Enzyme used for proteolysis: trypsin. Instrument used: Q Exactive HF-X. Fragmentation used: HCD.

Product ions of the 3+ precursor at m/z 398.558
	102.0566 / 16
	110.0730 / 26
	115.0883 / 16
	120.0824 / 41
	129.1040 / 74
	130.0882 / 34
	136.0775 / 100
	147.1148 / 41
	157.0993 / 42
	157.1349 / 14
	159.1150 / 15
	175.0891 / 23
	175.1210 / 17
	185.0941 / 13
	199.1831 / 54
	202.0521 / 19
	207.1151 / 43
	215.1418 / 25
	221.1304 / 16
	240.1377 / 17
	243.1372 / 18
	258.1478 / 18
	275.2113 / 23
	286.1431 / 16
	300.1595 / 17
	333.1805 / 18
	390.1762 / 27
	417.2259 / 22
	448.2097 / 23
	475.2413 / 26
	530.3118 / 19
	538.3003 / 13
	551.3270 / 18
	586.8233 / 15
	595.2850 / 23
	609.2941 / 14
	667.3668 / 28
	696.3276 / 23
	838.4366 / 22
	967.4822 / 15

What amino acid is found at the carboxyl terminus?
It is lysine (K).

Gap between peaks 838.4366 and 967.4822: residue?
The distance between the peaks is 129.0456, which fits the residue mass of glutamate (E), 129.0426.

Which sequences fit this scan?
IIEDATFEKK
Reliability: high, 99%

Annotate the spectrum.
102.0566 E immonium
120.0824 F immonium
129.1040 y1-H2O
130.0882 y1-NH3
147.1148 y1
199.1831 a2
275.2113 y2
475.2413 y8-H2O^2
551.3270 y4
838.4366 y7
967.4822 y8

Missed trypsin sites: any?
1 left uncut: after K9.